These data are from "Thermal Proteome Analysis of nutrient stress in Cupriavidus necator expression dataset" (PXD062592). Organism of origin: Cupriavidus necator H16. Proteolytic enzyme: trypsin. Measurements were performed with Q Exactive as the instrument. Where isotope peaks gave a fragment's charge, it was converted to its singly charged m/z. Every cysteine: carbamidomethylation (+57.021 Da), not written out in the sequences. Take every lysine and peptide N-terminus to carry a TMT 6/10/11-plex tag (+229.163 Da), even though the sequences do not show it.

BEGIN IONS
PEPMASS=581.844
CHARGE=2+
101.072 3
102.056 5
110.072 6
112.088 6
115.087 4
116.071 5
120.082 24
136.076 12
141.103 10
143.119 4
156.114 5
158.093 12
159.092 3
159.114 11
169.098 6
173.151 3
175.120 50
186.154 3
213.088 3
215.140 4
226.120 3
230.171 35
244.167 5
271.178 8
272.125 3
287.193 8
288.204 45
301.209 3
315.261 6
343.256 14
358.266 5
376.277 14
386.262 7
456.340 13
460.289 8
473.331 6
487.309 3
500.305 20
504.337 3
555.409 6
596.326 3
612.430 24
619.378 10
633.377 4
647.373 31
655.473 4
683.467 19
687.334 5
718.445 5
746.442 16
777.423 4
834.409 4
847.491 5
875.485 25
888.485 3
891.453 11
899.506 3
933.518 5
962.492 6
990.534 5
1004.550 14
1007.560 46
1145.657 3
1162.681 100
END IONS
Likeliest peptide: GVNFVELR
Conf.: 99%
Modified residues: only the fixed ones | Molecular formula: C50[13C]4H88N13[15N]O14 | Cleavages seen: 7 of 7 | Neutral mass: 1161.673 Da | Order taken from the database: none
Assignments: 175.12 [y1], 288.20 [y2], 777.42 [y6], 287.19 [b1], 386.26 [b2], 500.31 [b3], 647.37 [b4], 746.44 [b5], 875.49 [b6], 158.09 [y1-NH3], 271.18 [y2-NH3], 358.27 [a2], 619.38 [a4], 718.45 [a5], 847.49 [a6], 1162.68 [prec], 102.06 [Imm-E], 112.09 [Imm-R-NH3], 120.08 [Imm-F], 230.17 [cleaved tag]